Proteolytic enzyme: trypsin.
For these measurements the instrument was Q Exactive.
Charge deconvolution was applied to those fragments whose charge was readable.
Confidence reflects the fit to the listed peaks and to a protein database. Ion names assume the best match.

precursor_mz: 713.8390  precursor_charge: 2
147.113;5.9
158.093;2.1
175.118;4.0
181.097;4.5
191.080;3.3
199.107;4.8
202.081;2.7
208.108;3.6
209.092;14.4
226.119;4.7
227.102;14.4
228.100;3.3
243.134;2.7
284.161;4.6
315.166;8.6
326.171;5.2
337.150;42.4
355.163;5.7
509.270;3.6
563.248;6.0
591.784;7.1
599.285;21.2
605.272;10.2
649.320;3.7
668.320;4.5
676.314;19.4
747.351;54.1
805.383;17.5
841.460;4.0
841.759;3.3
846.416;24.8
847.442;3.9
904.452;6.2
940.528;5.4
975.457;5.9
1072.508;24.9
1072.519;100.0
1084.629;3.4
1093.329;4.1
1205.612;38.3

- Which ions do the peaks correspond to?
  y1: 147.11
y5: 605.27
y6: 676.31
y7: 747.35
y8: 846.42
y9: 975.46
y10: 1072.52
y12^2+: 649.32
b2: 227.10
b3: 355.16
y11-18^2+: 591.78
b2-18: 209.09
b3-18: 337.15
b5-18: 563.25
b8-17: 805.38
a2: 199.11
internal PQ: 226.12
internal PEV: 326.17

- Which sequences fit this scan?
  EPQPEVAAAEEEK (prob. 0.99)

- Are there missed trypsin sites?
  None present.

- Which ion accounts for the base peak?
  What appears at m/z 1072.519 is y10, namely the last 10 residues (PEVAAAEEEK), charge 1+.

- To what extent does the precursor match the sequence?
  +0.8 ppm, based on a calculated m/z of 713.8385.